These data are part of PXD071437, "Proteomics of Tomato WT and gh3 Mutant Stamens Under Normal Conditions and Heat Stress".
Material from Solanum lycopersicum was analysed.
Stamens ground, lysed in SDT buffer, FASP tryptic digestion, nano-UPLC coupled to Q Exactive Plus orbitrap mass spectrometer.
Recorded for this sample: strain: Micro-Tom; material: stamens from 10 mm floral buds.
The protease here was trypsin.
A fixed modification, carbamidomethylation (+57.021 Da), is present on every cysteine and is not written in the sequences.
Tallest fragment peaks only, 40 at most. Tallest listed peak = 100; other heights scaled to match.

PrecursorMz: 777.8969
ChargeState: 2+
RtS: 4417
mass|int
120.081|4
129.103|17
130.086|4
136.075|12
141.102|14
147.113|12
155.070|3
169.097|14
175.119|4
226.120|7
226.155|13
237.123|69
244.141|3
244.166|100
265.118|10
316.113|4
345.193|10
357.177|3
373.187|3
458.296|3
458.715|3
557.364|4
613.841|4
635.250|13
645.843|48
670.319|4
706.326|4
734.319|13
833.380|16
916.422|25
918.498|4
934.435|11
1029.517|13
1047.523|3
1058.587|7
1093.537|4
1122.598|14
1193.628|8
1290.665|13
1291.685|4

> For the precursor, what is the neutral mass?
Neutral mass = 2 × (m/z − 1.00728) = 1553.779 Da.

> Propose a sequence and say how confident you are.
1. TYPAGFM(ox)DVVTIPK (confidence 0.99)

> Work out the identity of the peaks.
244.166: y2
237.123: a2
645.843: y12^2+
129.103: y1-H2O
1122.598: y10
169.097: int(PA)
141.102: int(PA-CO)
635.250: int(PAGFM(ox)D)
226.155: y2-H2O
1290.665: y12
147.113: y1
136.075: Imm-Y
934.435: b9-CH4SO
265.118: b2
1193.628: y11
1058.587: y10-CH4SO
226.120: int(PAG)
613.841: y12-CH4SO^2+
918.498: y8
120.081: Imm-F
557.364: y5
130.086: y1-NH3
373.187: int(PAGF)
458.296: y4

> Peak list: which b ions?
b2.

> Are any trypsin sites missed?
Zero missed sites.

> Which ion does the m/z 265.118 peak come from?
Ion: b2. m/z: 265.118. Corresponds to the first 2 residues (TY), charge 1+.

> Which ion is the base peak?
Peak at m/z 244.166, assigned y2: the last 2 residues (PK), charge 1+.